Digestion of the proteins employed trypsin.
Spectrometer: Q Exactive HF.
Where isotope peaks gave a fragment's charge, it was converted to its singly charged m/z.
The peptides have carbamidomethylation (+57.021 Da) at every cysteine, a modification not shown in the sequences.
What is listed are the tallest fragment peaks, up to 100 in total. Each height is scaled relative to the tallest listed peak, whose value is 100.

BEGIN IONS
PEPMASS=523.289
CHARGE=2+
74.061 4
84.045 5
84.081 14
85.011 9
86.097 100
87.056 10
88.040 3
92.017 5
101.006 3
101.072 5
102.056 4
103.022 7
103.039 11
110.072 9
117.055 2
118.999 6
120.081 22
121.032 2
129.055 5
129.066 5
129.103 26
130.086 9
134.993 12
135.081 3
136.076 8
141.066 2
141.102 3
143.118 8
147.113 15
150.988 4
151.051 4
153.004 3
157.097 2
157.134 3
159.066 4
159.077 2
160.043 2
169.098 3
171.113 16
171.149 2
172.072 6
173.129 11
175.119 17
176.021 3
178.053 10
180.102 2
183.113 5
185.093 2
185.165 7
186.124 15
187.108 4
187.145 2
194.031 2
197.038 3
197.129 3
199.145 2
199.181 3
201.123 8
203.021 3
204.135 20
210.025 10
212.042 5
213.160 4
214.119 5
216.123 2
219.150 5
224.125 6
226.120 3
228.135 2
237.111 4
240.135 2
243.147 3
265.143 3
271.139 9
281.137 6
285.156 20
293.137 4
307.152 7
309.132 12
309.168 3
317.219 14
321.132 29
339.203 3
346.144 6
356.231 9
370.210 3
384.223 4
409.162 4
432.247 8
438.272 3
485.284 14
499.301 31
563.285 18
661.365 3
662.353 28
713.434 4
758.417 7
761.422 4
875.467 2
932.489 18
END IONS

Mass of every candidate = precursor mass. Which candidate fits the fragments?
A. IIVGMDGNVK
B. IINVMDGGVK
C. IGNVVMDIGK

C

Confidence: 99%
Assigned peaks: 84.081 [imm K-NH3] | 86.097 [imm L/I] | 87.056 [imm N] | 88.040 [imm D] | 129.103 [y(1)-H2O+] | 130.086 [y(1)-NH3+] | 143.118 [a(2)+] | 147.113 [y(1)+] | 171.113 [b(2)+] | 186.124 [y(2)-H2O+] | 187.108 [y(2)-NH3+] | 204.135 [y(2)+] | 271.139 [internal GNV] | 285.156 [b(3)+] | 317.219 [y(3)+] | 346.144 [internal VMD] | 356.231 [a(4)+] | 370.210 [internal GNVV] | 384.223 [b(4)+] | 432.247 [y(4)+] | 563.285 [y(5)+] | 662.353 [y(6)+] | 761.422 [y(7)+] | 875.467 [y(8)+] | 932.489 [y(9)+]